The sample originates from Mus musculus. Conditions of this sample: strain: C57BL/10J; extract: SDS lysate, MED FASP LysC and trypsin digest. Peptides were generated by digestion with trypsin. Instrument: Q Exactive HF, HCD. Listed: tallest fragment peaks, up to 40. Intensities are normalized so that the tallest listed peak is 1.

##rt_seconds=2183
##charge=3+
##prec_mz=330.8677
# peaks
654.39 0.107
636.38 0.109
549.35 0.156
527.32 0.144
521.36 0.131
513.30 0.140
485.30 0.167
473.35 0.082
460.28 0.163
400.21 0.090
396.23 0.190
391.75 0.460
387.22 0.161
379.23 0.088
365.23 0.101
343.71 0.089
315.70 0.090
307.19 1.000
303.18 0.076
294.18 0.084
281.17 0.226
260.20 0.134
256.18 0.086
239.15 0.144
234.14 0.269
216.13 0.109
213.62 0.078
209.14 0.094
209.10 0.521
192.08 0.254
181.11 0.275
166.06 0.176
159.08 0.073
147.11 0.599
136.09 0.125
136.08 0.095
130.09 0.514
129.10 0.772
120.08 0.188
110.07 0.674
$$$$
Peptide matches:
- AHVRPPVSK	99%
Chemical formula: C44H75N15O11
Backbone bonds with an ion: 6 of 8
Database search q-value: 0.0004
Protein match: ATP-dependent 6-phosphofructokinase, muscle type (Pfkm, P47857)
Protein positions: 389-397
Taxon: Mus musculus
Precursor neutral mass: 989.581 Da
Cleavage: one end was not made by the enzyme
Order not shown by the fragments: V3-R4, P6-V7
Interpreted peaks: {"y8^3": 307.19, "y1-H2O": 129.10, "immonium H": 110.07, "y1": 147.11, "b2": 209.10, "y1-NH3": 130.09, "y7^2": 391.75, "a2": 181.11, "y2": 234.14, "b5^2": 281.17, "y8^2": 460.28, "y5": 527.32, "y2-H2O": 216.13, "b7^2": 379.23, "VR internal": 256.18}